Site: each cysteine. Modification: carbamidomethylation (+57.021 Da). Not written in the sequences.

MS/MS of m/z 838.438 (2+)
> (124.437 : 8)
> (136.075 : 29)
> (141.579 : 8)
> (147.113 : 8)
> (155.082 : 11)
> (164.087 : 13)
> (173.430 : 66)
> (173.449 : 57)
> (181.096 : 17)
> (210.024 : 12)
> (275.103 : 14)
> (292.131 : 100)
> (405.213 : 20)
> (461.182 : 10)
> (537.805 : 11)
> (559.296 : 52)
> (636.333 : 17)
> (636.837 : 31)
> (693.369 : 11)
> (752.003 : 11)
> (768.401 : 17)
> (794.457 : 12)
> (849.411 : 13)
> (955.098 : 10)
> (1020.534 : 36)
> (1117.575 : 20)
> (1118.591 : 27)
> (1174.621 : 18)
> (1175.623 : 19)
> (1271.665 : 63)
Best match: YQLPGPPEGSNILYK
Probability: 90%
Modifications: none
Calculated mass: 1674.8617 Da
Order not shown by the fragments: Y1-Q2, P7-Y14
Ion assignments:
> (124.437 : 8) [unassigned]
> (136.075 : 29) [Y immonium]
> (141.579 : 8) [unassigned]
> (147.113 : 8) [y1]
> (155.082 : 11) [int PG]
> (164.087 : 13) [unassigned]
> (173.430 : 66) [unassigned]
> (173.449 : 57) [unassigned]
> (181.096 : 17) [unassigned]
> (210.024 : 12) [unassigned]
> (275.103 : 14) [b2-NH3]
> (292.131 : 100) [b2]
> (405.213 : 20) [b3]
> (461.182 : 10) [unassigned]
> (537.805 : 11) [unassigned]
> (559.296 : 52) [b5]
> (636.333 : 17) [y12^2]
> (636.837 : 31) [unassigned]
> (693.369 : 11) [unassigned]
> (752.003 : 11) [unassigned]
> (768.401 : 17) [unassigned]
> (794.457 : 12) [unassigned]
> (849.411 : 13) [unassigned]
> (955.098 : 10) [unassigned]
> (1020.534 : 36) [y9]
> (1117.575 : 20) [y10]
> (1118.591 : 27) [unassigned]
> (1174.621 : 18) [y11]
> (1175.623 : 19) [y11+i]
> (1271.665 : 63) [y12]

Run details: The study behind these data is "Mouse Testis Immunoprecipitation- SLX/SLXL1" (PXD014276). Taxonomy: Mus musculus. The sample was digested using trypsin. Acquired with HCD fragmentation.